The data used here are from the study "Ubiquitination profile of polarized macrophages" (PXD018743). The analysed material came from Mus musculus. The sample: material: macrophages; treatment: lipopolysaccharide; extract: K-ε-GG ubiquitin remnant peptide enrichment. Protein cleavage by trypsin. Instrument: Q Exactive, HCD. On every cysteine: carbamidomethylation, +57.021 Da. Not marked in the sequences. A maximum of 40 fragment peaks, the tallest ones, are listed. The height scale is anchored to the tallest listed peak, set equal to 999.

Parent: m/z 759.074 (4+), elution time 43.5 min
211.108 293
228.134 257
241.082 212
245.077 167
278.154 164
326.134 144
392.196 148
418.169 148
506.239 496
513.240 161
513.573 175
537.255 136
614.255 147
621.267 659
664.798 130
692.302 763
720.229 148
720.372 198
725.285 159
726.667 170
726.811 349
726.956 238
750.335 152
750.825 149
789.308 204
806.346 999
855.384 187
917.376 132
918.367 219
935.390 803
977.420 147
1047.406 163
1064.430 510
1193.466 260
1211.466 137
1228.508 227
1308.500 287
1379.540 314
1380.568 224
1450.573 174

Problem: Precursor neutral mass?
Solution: M = (m/z − 1.00728) × 4 = 3032.267 Da.

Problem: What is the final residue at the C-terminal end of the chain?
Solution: Lysine (K)

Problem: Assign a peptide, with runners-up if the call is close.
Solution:
1. QVDGDNSHVEM[+15.9949]K[+114.0429]LAADEEENADNNMK (0.99)

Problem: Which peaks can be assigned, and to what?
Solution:
  806.346 y(7)
  935.390 y(8)
  692.302 y(6)
  621.267 y(5)
  1064.430 y(9)
  506.239 y(4)
  726.811 b(12)-H2O^2
  1379.540 y(12)
  211.108 b(2)-NH3
  1308.500 y(11)
  1193.466 y(10)
  228.134 b(2)
  918.367 y(8)-NH3
  1450.573 y(13)
  245.077 DE internal
  278.154 y(2)
  1047.406 y(9)-NH3
  392.196 y(3)
  418.169 b(8)-H2O^2
  326.134 b(3)-NH3
  1211.466 b(11)-NH3
  917.376 y(8)-H2O

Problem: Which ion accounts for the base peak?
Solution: At m/z 806.346 the ion is y(7), which denotes the last 7 residues (NADNNMK), charge 1+.

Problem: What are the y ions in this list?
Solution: y2, y3, y4, y5, y6, y7, y8, y9, y10, y11, y12 and y13.